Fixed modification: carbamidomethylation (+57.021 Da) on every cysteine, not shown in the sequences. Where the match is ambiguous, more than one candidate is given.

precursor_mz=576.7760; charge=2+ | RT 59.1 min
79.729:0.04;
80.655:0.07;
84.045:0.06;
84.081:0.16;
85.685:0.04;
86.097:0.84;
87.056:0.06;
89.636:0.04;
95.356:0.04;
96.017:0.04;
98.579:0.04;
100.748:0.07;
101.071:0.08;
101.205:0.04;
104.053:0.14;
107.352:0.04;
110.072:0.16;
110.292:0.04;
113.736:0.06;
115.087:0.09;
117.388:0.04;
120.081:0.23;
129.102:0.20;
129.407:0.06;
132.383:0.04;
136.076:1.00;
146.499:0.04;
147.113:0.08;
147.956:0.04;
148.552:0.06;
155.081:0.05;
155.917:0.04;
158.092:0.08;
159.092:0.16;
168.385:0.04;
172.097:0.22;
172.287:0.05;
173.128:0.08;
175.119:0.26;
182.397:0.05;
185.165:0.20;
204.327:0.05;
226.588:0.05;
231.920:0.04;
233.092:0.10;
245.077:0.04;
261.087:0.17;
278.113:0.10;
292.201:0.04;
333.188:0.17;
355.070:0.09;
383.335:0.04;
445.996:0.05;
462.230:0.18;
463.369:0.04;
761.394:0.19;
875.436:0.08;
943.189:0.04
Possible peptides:
#1 YNNWLESAR, 98%
Theoretical neutral mass: 1151.5360 Da
Cleavages seen: 5 of 8
Precursor neutral mass: 1151.537 Da
Fragment annotation:
79.729:0.04 unknown;
80.655:0.07 unknown;
84.045:0.06 E-H2O immonium;
84.081:0.16 unknown;
85.685:0.04 unknown;
86.097:0.84 L/I immonium;
87.056:0.06 N immonium;
89.636:0.04 unknown;
95.356:0.04 unknown;
96.017:0.04 unknown;
98.579:0.04 unknown;
100.748:0.07 unknown;
101.071:0.08 unknown;
101.205:0.04 unknown;
104.053:0.14 unknown;
107.352:0.04 unknown;
110.072:0.16 unknown;
110.292:0.04 unknown;
113.736:0.06 unknown;
115.087:0.09 unknown;
117.388:0.04 unknown;
120.081:0.23 unknown;
129.102:0.20 unknown;
129.407:0.06 unknown;
132.383:0.04 unknown;
136.076:1.00 Y immonium;
146.499:0.04 unknown;
147.113:0.08 unknown;
147.956:0.04 unknown;
148.552:0.06 unknown;
155.081:0.05 unknown;
155.917:0.04 unknown;
158.092:0.08 y1-NH3;
159.092:0.16 W immonium;
168.385:0.04 unknown;
172.097:0.22 unknown;
172.287:0.05 unknown;
173.128:0.08 unknown;
175.119:0.26 y1;
182.397:0.05 unknown;
185.165:0.20 unknown;
204.327:0.05 unknown;
226.588:0.05 unknown;
231.920:0.04 unknown;
233.092:0.10 unknown;
245.077:0.04 unknown;
261.087:0.17 b2-NH3;
278.113:0.10 b2;
292.201:0.04 unknown;
333.188:0.17 y3;
355.070:0.09 unknown;
383.335:0.04 unknown;
445.996:0.05 unknown;
462.230:0.18 y4;
463.369:0.04 unknown;
761.394:0.19 y6;
875.436:0.08 y7;
943.189:0.04 unknown

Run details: Digested with trypsin. Instrument: Q Exactive.